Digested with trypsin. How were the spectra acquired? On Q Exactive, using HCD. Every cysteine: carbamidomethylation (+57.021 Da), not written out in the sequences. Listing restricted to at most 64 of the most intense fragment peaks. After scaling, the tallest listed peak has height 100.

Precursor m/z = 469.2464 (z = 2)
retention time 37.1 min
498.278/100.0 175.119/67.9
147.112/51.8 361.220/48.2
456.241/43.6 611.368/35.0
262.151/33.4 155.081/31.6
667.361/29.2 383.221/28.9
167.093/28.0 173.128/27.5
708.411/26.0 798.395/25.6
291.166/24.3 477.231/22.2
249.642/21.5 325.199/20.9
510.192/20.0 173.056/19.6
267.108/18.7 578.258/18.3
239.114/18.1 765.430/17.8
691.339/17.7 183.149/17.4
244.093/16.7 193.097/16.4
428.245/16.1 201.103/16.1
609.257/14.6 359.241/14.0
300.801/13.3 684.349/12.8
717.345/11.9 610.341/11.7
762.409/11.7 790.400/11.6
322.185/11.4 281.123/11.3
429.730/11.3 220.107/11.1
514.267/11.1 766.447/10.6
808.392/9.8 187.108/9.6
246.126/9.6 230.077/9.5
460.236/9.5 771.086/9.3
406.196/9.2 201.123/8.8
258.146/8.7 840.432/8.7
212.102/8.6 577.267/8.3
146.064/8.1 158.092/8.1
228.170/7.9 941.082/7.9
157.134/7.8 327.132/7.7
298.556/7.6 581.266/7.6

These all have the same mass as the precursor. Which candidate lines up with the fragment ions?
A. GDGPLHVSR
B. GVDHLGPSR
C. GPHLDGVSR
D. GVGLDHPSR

Answer: A
The b and y ions that match come to 13 for A, 2 for B, 5 for C and 2 for D.

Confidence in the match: very strong
Peaks accounted for:
- 158.092: y1-17
- 173.056: b2
- 175.119: y1
- 230.077: b3
- 249.642: y4^2
- 262.151: y2
- 327.132: b4
- 361.220: y3
- 383.221: y7^2
- 460.236: p-18^2
- 498.278: y4
- 577.267: b6
- 611.368: y5
- 708.411: y6
- 765.430: y7